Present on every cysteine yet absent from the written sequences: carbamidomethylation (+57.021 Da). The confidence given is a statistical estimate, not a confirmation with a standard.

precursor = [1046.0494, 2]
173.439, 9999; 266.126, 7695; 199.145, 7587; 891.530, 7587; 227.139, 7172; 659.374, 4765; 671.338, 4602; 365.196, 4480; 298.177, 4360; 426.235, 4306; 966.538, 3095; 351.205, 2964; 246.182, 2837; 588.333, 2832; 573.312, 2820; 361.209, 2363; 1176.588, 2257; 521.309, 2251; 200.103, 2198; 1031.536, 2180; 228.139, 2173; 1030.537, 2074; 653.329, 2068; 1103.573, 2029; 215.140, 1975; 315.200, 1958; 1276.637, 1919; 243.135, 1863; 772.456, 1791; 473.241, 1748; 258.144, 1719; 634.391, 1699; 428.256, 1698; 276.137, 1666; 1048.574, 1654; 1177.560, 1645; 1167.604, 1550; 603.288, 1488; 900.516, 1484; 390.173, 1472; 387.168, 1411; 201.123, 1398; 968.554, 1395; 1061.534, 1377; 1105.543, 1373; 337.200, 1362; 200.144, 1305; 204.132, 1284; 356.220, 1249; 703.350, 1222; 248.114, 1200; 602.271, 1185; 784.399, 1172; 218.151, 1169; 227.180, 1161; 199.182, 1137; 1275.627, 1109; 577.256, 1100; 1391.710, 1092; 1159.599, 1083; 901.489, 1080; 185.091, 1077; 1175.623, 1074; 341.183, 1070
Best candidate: (+26.02)-SLAQFQNTQFQIANLDVK - 0.90
Modified residues: an acetaldehyde adduct on the N-terminus
Calculated mass: 2090.0797 Da
Explained intensity: 26%
Marked peaks: 199.15 -> a2; 227.14 -> b2; 246.18 -> y2; 298.18 -> b3; 361.21 -> y3; 426.24 -> b4; 588.33 -> y5; 659.37 -> y6; 772.46 -> y7; 900.52 -> y8

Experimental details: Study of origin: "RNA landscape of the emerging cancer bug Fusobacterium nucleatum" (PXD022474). The sample derives from Fusobacterium nucleatum subsp. nucleatum ATCC 23726. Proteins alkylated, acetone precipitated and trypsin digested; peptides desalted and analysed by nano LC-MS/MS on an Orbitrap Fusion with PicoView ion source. Sample details: strain: ATCC 23726. Digestion of the proteins employed trypsin. The instrument was Orbitrap Fusion, and the fragmentation method was HCD.